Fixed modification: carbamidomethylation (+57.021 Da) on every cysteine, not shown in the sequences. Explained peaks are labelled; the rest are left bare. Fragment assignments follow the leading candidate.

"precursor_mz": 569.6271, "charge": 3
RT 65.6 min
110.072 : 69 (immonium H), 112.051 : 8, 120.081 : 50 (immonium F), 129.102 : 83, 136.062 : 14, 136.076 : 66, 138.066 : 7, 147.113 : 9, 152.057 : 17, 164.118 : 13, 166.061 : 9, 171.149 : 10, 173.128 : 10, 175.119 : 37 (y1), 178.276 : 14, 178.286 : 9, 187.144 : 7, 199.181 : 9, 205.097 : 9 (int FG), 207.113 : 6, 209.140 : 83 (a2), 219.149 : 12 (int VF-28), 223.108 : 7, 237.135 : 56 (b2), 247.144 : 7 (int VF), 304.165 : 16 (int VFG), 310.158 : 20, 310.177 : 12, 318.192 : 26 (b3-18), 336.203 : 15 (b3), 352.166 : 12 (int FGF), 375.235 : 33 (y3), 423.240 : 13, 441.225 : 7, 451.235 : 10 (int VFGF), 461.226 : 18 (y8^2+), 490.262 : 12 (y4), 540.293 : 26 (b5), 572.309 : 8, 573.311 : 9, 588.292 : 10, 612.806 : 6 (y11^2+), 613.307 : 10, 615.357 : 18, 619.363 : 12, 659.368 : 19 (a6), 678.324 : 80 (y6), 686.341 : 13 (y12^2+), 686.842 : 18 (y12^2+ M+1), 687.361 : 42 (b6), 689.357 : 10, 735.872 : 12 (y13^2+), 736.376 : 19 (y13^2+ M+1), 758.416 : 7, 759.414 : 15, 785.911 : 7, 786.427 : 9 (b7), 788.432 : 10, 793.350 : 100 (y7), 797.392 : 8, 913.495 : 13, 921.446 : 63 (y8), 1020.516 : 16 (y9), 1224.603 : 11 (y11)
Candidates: {"HVVFGFVKDGMDTVR": "secure"}
Modifications: none | Share of listed intensity explained: 65% | Cleavages seen: 11 of 14 | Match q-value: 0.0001 | Neutral mass: 1705.859 Da | Order not shown by the fragments: H1-V2, G10-M11, T13-V14

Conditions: Species: Mus musculus. Nuclei isolated, lysed in urea, trypsin digested, biotinylated peptides enriched with anti-biotin antibody (BioSITe), C18 desalted; nanoLC-MS/MS on Orbitrap Fusion Lumos, 95 min gradient, HCD. Protein digestion was performed with trypsin. The fragmentation method was HCD.